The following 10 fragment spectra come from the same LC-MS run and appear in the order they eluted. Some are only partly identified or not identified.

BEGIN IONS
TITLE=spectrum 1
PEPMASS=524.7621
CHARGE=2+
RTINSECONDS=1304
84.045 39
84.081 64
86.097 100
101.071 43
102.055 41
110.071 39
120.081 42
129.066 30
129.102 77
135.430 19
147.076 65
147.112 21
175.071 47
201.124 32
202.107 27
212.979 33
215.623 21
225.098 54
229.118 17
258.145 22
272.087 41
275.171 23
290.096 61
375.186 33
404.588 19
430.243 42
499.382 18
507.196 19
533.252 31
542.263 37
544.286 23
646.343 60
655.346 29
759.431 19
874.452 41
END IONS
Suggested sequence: SSDIIEEQK - very strong, 99%
Error: +1.2 ppm
Explained intensity: 60%
Taxon: Bos taurus
Order taken from the database: none
Annotated peaks: 86.10 imm(L/I); 129.10 y1-H2O; 147.08 a2; 84.08 imm(K-NH3); 290.10 b3; 646.34 y5; 175.07 b2; 101.07 imm(Q); 272.09 b3-H2O; 102.06 imm(E); 874.45 y7; 84.05 imm(E-H2O); 533.25 y4; 275.17 y2; 258.15 y2-NH3; 147.11 y1; 759.43 y6

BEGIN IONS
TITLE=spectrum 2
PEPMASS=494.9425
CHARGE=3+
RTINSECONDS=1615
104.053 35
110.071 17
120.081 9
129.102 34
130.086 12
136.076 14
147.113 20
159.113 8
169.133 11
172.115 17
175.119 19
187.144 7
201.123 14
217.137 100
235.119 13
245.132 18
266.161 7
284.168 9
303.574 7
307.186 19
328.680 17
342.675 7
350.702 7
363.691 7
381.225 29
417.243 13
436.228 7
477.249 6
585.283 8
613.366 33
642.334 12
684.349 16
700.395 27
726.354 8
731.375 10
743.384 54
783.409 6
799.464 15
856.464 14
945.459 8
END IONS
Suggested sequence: KHGM(+31.99)VVVSPVLER - strong, 85%
Error: +2.2 ppm
Explained intensity: 33%
Taxon: Bos taurus
Order taken from the database: K1-H2, G3-V5, P9-V10, L11-E12
Annotated peaks: 104.05 imm(M); 613.37 y5; 700.40 y6; 307.19 y5^2; 175.12 y1; 110.07 imm(H); 684.35 b6; 799.46 y7; 417.24 y3; 585.28 b5; 350.70 y6^2; 266.16 b2; 342.68 b6^2; 783.41 b7

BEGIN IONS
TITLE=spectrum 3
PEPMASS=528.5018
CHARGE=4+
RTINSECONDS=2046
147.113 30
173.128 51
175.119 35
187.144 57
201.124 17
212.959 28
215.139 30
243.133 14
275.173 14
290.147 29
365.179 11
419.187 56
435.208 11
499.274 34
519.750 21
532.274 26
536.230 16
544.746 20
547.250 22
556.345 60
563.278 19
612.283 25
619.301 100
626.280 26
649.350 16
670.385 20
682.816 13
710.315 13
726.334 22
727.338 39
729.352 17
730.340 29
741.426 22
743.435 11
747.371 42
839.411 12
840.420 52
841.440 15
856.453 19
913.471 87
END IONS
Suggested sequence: KDESQGGKEQ(+0.98)YLQSIEDR - weak, 40% or KDESQ(+0.98)GGKEQYLQSIEDR - weak, 40%
Positional isomers that this scan does not fully resolve.
Annotated peaks for the first candidate: 619.30 y5; 419.19 y3; 747.37 y6; 175.12 y1; 290.15 y2; 730.34 y6-NH3; 532.27 y4; 626.28 b11^2; 544.75 b10^2; 729.35 y6-H2O; 536.23 b10-NH3^2; 682.82 b12^2; 365.18 y6-H2O^2

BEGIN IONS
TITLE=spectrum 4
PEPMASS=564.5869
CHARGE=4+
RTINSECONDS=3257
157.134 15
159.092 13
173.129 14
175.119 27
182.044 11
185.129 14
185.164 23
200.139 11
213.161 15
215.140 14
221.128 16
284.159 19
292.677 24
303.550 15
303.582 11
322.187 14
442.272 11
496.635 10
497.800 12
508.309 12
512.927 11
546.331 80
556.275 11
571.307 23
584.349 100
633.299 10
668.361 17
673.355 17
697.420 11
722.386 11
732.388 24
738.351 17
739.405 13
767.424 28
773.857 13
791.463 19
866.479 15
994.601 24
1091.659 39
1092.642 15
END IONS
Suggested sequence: ALEKEPVPSVLPPSLIPPSKR isolated at M+1 - strong, 90%
Explained intensity: 62%
Taxon: Bos taurus
Order taken from the database: A1-L2, E3-K4, P8-L11, P13-I16, P17-K20
Annotated peaks: 584.35 y5; 546.33 y10^2; 1091.66 y10; 767.42 b7; 175.12 y1; 292.68 y5^2; 994.60 y9; 571.31 b5; 185.16 int(VL-CO); 284.16 int(VPS); 668.36 b6; 213.16 int(VL); 157.13 a2; 185.13 b2; 497.80 y9^2; 508.31 int(PPSLI); 442.27 b4; 496.64 y14^3

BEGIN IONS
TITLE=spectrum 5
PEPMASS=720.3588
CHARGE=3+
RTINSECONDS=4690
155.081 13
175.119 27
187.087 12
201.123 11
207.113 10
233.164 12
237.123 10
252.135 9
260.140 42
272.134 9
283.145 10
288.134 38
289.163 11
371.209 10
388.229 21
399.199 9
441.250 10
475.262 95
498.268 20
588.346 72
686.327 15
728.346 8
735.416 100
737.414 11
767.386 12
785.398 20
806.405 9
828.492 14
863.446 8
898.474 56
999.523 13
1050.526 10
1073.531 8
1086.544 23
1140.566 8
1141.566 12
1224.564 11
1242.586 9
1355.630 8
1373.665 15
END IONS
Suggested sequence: TWGPPFVGTESTYFLSVNR isolated at M+1 - very strong, 99%
Explained intensity: 79%
Taxon: Bos taurus
Order taken from the database: T1-W2, G3-F6, G8-E10
Annotated peaks: 735.42 y6; 475.26 y4; 588.35 y5; 898.47 y7; 260.14 a2; 288.13 b2; 175.12 y1; 1086.54 y9; 388.23 y3; 785.40 b7; 498.27 int(PPFVG); 1373.67 y12; 686.33 b6; 155.08 int(GP); 999.52 y8; 767.39 b7-H2O; 289.16 y2; 201.12 int(LS); 371.21 y3-NH3; 441.25 int(PPFV); 272.13 y2-NH3; 1242.59 b12-H2O; 252.14 int(GPP)

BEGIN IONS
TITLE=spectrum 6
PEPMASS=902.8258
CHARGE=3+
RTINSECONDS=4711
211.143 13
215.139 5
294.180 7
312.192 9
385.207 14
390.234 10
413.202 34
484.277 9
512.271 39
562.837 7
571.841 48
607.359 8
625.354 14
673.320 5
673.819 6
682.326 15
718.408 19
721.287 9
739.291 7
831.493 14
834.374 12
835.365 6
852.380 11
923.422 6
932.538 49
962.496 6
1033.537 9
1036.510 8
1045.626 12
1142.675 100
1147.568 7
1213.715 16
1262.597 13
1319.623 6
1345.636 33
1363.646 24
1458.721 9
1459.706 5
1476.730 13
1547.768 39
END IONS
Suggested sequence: QSTLVIAEHANDTLAPITLNTITAAK - strong, 90%
Error: -1.6 ppm
Explained intensity: 78%
Taxon: Bos taurus
Order taken from the database: Q1-L14, N20-I22, T23-K26
Annotated peaks: 1142.68 y11; 932.54 y9; 571.84 y11^2; 1547.77 b15-NH3; 512.27 b5-NH3; 413.20 b4-NH3; 1363.65 b13-NH3; 718.41 y7; 1213.72 y12; 682.33 b13-NH3^2; 831.49 y8; 625.35 b6-NH3; 1476.73 b14-NH3; 211.14 int(PI); 1262.60 b12-NH3; 1045.63 y10; 390.23 y4; 1033.54 b10-NH3; 312.19 int(PIT); 607.36 y12^2; 562.84 y11-H2O^2; 294.18 int(PIT-H2O); 1147.57 b11-NH3; 962.50 b9-NH3; 215.14 int(TL)

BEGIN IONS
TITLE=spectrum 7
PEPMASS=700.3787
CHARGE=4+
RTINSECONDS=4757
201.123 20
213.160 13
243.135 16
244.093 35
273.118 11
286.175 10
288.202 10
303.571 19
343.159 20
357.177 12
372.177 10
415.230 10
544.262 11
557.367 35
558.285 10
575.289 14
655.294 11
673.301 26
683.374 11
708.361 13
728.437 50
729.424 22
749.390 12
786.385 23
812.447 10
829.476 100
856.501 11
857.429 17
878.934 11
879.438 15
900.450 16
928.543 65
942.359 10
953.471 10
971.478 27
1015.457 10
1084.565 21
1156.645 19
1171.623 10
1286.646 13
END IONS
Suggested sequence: TALEEEIASKVDQVQDIVTGNPTVIK isolated at M+1 - very strong, 98%
Explained intensity: 71%
Taxon: Bos taurus
Order taken from the database: T1-L3, S9-V11, Q13-Q15, G20-N21, P22-K26
Annotated peaks: 829.48 y8; 928.54 y9; 728.44 y7; 244.09 int(DQ); 557.37 y5; 673.30 b6; 786.39 b7; 201.12 int(VT); 343.16 int(VDQ); 1156.65 y11; 857.43 b8; 243.14 int(LE); 879.44 b16^2 13C; 213.16 int(IV); 1286.65 b12; 357.18 int(QDI); 273.12 int(TGN); 878.93 b16^2; 655.29 b6-H2O; 544.26 b5; 372.18 int(LEE); 812.45 y8-NH3; 286.18 b3; 1171.62 b11

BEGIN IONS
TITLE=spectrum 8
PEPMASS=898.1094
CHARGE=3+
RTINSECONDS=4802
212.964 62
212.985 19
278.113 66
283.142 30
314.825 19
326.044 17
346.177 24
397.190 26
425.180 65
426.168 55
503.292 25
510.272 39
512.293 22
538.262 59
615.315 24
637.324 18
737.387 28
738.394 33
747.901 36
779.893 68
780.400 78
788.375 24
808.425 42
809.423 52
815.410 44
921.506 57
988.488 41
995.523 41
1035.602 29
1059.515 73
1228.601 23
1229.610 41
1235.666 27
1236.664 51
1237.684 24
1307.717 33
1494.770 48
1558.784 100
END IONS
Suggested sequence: GGYFLVDFYAPTTTVASIM(+15.99)EHLSR isolated at M+1 - strong, 90%
Explained intensity: 50%
Taxon: Bos taurus
Order taken from the database: G1-Y3, D7-Y9, P11-V15, S17-I18, M19-E20, H21-R24
Annotated peaks: 1558.78 y14; 780.40 y14^2 13C; 1059.52 y9; 779.89 y14^2; 278.11 b3; 425.18 b4; 538.26 b5; 815.41 y15^2; 988.49 y8; 995.52 y9-CH4SO; 510.27 a5; 747.90 y14-CH4SO^2; 788.38 y6; 512.29 y4; 637.32 b6

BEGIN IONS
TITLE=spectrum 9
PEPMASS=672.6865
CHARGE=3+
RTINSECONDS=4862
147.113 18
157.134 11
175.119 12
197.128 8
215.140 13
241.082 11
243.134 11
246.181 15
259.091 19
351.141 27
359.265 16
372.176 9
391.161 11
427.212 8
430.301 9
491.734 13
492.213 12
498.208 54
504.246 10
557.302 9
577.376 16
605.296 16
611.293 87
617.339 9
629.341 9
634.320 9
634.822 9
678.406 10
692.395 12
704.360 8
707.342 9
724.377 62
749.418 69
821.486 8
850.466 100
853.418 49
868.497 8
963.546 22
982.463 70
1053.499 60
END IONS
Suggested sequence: (+27.99)-GQHFILEEAITGDFALVK - strong, 85%
Error: +0.6 ppm
Explained intensity: 86%
Taxon: Bos taurus
Order taken from the database: G1-H3
Annotated peaks: 850.47 y8; 611.29 b5; 982.46 b8; 749.42 y7; 724.38 b6; 1053.50 b9; 498.21 b4; 853.42 b7; 351.14 b3; 963.55 y9; 259.09 int(EE); 147.11 y1; 577.38 y5; 359.27 y3; 246.18 y2; 491.73 b8^2; 215.14 int(IT); 692.40 y6; 243.13 int(LE); 391.16 int(GDFA); 241.08 int(EE-H2O); 634.82 b11^2 13C; 634.32 b11^2; 372.18 int(LEE); 430.30 y4; 197.13 int(IT-H2O); 427.21 b7^2

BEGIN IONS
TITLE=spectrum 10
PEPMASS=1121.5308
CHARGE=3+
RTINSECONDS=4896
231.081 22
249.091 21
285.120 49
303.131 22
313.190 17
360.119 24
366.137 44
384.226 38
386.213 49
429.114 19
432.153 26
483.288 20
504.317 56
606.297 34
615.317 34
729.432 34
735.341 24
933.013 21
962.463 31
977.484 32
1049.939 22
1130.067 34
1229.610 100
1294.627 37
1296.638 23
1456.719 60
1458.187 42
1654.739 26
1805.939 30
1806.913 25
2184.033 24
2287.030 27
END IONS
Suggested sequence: SNTM(+15.99)PDITEVSAFFPFHEYFAN(+0.98)APQPIFK - moderate, 75%
Annotated peaks: 504.32 y4; 285.12 b3-H2O; 1294.63 y22^2; 1130.07 y19^2; 729.43 y6; 977.48 y16^2; 432.15 b4-H2O; 1806.91 y15; 1296.64 y11; 303.13 b3

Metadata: Species of origin: Bos taurus. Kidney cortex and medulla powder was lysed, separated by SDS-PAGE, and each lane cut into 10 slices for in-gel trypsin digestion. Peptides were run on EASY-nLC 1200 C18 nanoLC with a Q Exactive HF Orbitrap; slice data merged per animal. The sample: strain: German Holstein; material: kidney cortex and medulla; medium: total mixed ration, 15% crude protein. Cleavage enzyme: trypsin. Instrument of acquisition: Q Exactive HF.